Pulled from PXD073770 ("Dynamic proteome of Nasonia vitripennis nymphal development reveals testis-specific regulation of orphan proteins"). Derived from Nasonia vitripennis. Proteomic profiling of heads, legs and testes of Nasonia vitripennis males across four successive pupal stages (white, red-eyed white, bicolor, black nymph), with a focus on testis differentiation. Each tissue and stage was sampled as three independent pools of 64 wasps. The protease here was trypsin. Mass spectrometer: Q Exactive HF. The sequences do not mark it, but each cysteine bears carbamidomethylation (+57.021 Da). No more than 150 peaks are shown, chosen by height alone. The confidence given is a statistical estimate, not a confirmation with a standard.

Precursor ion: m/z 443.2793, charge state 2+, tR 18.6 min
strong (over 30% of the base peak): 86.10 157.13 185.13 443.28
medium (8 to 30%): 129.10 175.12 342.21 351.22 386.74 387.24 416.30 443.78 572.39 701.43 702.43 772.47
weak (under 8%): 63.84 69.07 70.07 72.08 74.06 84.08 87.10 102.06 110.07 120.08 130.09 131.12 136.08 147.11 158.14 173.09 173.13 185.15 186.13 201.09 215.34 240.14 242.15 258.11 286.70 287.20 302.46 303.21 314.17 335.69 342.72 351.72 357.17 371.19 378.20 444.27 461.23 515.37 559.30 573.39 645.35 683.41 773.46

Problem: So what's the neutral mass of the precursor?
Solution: By the relation M = (m/z − 1.00728) × 2, M is 884.544 Da.

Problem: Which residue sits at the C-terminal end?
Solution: R (arginine).

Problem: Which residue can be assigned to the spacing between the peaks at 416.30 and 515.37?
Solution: The gap is 99.07, which matches valine (V), residue mass 99.07.

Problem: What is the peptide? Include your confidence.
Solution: IAEGVIKR 0.99

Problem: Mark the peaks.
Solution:
175.12  y1
303.21  y2
416.30  y3
515.37  y4
572.39  y5
286.70  y5++
701.43  y6
351.22  y6++
772.47  y7
386.74  y7++
185.13  b2
314.17  b3
371.19  b4
683.41  y6-H2O
342.21  y6-H2O++
157.13  a2
443.28  p++
173.09  internal AE-CO
201.09  internal AE
258.11  internal AEG
357.17  internal AEGV
72.08  Imm-V
84.08  Imm-K-NH3
86.10  Imm-L/I
102.06  Imm-E
87.10  Imm-L/I isotope
158.14  a2 isotope
186.13  b2 isotope
287.20  y5++ isotope
342.72  y6-H2O++ isotope
351.72  y6++ isotope
387.24  y7++ isotope
443.78  p++ isotope
573.39  y5 isotope
702.43  y6 isotope
773.46  y7 isotope

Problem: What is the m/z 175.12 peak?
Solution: Ion: y1. m/z: 175.12. Corresponds to the last residue (R), charge 1+.

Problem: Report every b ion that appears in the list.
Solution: b2, b3 and b4.